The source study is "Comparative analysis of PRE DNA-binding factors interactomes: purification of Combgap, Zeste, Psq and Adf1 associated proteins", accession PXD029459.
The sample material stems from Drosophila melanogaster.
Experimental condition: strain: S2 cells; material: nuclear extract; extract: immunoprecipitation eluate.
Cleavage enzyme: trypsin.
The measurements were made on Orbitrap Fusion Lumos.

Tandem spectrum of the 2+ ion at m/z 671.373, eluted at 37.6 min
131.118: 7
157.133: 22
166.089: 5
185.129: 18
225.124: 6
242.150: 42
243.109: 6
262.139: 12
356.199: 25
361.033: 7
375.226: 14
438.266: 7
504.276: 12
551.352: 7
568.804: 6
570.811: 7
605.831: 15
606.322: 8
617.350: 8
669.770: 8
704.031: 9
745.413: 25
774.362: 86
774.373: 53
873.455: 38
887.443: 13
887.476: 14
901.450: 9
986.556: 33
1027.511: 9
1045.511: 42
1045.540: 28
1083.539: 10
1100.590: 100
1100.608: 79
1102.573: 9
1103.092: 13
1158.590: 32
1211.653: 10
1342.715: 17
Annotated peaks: 1100.59 y9, 242.15 b2, 873.46 y7, 986.56 y8, 356.20 b3, 745.41 y6, 605.83 y10-H2O++, 375.23 y3, 504.28 y4, 262.14 y2, 606.32 y10-NH3++, 617.35 y5, 225.12 b2-NH3
What it could be:
* IQNLQQIEIDK (secure)
Share of listed intensity explained: 39%; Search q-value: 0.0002; Taxon: Drosophila melanogaster; Order not fixed by the main ion series: I1-Q2, D10-K11